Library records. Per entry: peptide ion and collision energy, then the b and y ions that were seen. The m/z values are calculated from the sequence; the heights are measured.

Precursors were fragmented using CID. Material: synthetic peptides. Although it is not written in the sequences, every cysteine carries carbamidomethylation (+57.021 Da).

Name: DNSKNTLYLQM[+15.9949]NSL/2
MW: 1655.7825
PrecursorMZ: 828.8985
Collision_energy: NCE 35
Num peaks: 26
333.177 20 y(3)
445.204 30 b(4)
468.725 10 b(8)²⁺
480.212 160 y(4)
525.267 20 b(9)²⁺
559.247 50 b(5)
589.296 10 b(10)²⁺
608.271 500 y(5)
660.295 110 b(6)
662.814 50 b(11)²⁺
670.848 30 y(11)²⁺
714.364 150 y(12)²⁺
719.835 70 b(12)²⁺
721.355 749 y(6)
763.351 420 b(13)²⁺
771.385 70 y(13)²⁺
773.379 999 b(7)
884.418 949 y(7)
936.442 769 b(8)
997.502 140 y(8)
1049.526 699 b(9)
1098.550 70 y(9)
1177.585 250 b(10)
1212.593 70 y(10)
1324.620 80 b(11)
1340.688 10 y(11)

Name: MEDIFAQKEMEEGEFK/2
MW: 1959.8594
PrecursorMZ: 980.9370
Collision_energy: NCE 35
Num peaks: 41
294.181 43 y(2)
376.117 145 b(3)
423.224 29 y(3)
480.245 116 y(4)
489.201 72 b(4)
499.710 14 y(8)²⁺
546.755 43 b(9)²⁺
563.758 58 y(9)²⁺
609.288 116 y(5)
612.275 29 b(10)²⁺
627.787 29 y(10)²⁺
636.270 58 b(5)
663.306 58 y(11)²⁺
676.797 29 b(11)²⁺
707.307 72 b(6)
736.840 72 y(12)²⁺
738.330 130 y(6)
741.318 29 b(12)²⁺
769.829 43 b(13)²⁺
793.382 405 y(13)²⁺
834.350 116 b(14)²⁺
835.365 145 b(7)
850.895 275 y(14)²⁺
869.371 217 y(7)
907.884 145 b(15)²⁺
915.417 116 y(15)²⁺
963.460 999 b(8)
998.414 232 y(8)
1092.503 87 b(9)
1126.509 304 y(9)
1223.543 72 b(10)
1254.567 145 y(10)
1325.604 333 y(11)
1352.586 87 b(11)
1472.673 232 y(12)
1481.629 72 b(12)
1538.650 29 b(13)
1585.757 14 y(13)
1667.693 116 b(14)
1700.784 14 y(14)
1814.761 29 b(15)

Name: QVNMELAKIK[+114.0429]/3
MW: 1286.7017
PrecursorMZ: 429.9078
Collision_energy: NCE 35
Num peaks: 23
187.624 50 y(2)²⁺
228.134 80 b(2)
251.671 110 y(3)²⁺
261.156 390 y(1)
287.190 350 y(4)²⁺
342.177 70 b(3)
343.732 589 y(5)²⁺
374.240 370 y(2)
408.253 200 y(6)²⁺
457.742 30 b(8)²⁺
473.218 190 b(4)
473.773 200 y(7)²⁺
502.335 470 y(3)
514.284 120 b(9)²⁺
530.795 380 y(8)²⁺
573.372 999 y(4)
580.329 30 y(9)²⁺
602.260 390 b(5)
686.456 500 y(5)
715.344 90 b(6)
786.381 20 b(7)
815.499 50 y(6)
914.476 10 b(8)

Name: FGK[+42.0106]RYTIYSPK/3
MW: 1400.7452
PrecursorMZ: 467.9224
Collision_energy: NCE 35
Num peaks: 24
147.113 10 y(1)
205.097 40 b(2)
244.166 70 y(2)
247.634 10 y(4)²⁺
266.156 10 b(4)²⁺
304.176 30 y(5)²⁺
331.198 60 y(3)
347.687 50 b(5)²⁺
375.203 90 b(3)
398.211 100 b(6)²⁺
454.753 70 b(7)²⁺
494.261 310 y(4)
514.282 90 y(8)²⁺
531.304 30 b(4)
536.285 20 b(8)²⁺
579.801 30 b(9)²⁺
599.335 420 y(9)²⁺
607.345 240 y(5)
628.327 999 b(10)²⁺
694.367 30 b(5)
708.393 90 y(6)
795.415 50 b(6)
871.456 10 y(7)
908.499 20 b(7)

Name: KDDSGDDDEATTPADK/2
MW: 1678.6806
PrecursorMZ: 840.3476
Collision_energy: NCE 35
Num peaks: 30
244.129 20 b(2)
262.140 70 y(2)
333.177 60 y(3)
359.156 170 b(3)
424.649 10 b(8)²⁺
430.230 999 y(4)
503.210 20 b(5)
531.277 260 y(5)
617.757 10 y(12)²⁺
618.237 320 b(6)
632.325 160 y(6)
703.362 240 y(7)
733.263 340 b(7)
767.295 20 b(15)²⁺
776.300 30 y(15)²⁺
832.405 490 y(8)
848.290 120 b(8)
947.432 350 y(9)
977.333 210 b(9)
1048.370 150 b(10)
1062.459 450 y(10)
1149.418 200 b(11)
1177.485 80 y(11)
1234.507 170 y(12)
1250.465 779 b(12)
1321.539 330 y(13)
1418.555 70 b(14)
1436.566 190 y(14)
1533.582 230 b(15)
1551.593 240 y(15)

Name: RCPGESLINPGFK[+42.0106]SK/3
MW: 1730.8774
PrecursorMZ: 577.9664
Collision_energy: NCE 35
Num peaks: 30
234.145 30 y(2)
300.632 10 b(5)²⁺
317.139 20 b(2)
344.148 20 b(6)²⁺
353.200 280 y(6)²⁺
400.690 360 b(7)²⁺
404.250 40 y(3)
410.222 240 y(7)²⁺
457.232 999 b(8)²⁺
466.764 150 y(8)²⁺
471.213 20 b(4)
514.253 639 b(9)²⁺
523.306 30 y(9)²⁺
551.319 90 y(4)
562.779 90 b(10)²⁺
591.290 60 b(11)²⁺
600.256 30 b(5)
608.340 40 y(5)
631.343 20 y(11)²⁺
664.824 60 b(12)²⁺
687.288 80 b(6)
705.393 679 y(6)
708.380 20 y(13)²⁺
749.877 140 b(13)²⁺
793.393 140 b(14)²⁺
800.372 360 b(7)
819.436 579 y(7)
913.456 170 b(8)
932.520 120 y(8)
1027.499 120 b(9)

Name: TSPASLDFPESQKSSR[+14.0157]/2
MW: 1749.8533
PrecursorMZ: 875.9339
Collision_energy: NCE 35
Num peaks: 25
363.199 20 y(3)
466.743 30 y(8)²⁺
491.294 20 y(4)
540.278 40 y(9)²⁺
557.293 10 b(6)
597.791 20 y(10)²⁺
619.352 20 y(5)
654.333 50 y(11)²⁺
672.320 50 b(7)
697.849 60 y(12)²⁺
706.384 50 y(6)
733.368 20 y(13)²⁺
738.354 20 b(14)²⁺
781.870 999 b(15)²⁺
819.388 50 b(8)
825.410 40 y(15)²⁺
835.427 50 y(7)
932.480 539 y(8)
1045.484 10 b(10)
1079.548 440 y(9)
1194.575 240 y(10)
1307.659 80 y(11)
1394.691 50 y(12)
1465.728 20 y(13)
1562.733 20 b(15)

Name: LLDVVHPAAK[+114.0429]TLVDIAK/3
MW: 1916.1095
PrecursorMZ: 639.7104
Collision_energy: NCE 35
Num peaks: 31
227.175 110 b(2)
331.234 30 y(3)
342.202 60 b(3)
423.248 10 b(8)²⁺
441.271 40 b(4)
446.261 20 y(4)
458.766 10 b(9)²⁺
501.303 30 y(8)²⁺
536.822 20 y(9)²⁺
540.339 30 b(5)
545.329 70 y(5)
572.340 20 y(10)²⁺
579.835 60 b(10)²⁺
620.867 729 y(11)²⁺
630.359 190 b(11)²⁺
658.413 30 y(6)
677.398 50 b(6)
686.901 40 b(12)²⁺
689.396 130 y(12)²⁺
736.435 20 b(13)²⁺
738.930 150 y(13)²⁺
759.461 60 y(7)
774.451 20 b(7)
788.464 220 y(14)²⁺
793.949 40 b(14)²⁺
845.488 999 b(8)
850.491 40 b(15)²⁺
886.009 30 b(16)²⁺
902.520 190 y(16)²⁺
916.525 20 b(9)
1240.726 20 y(11)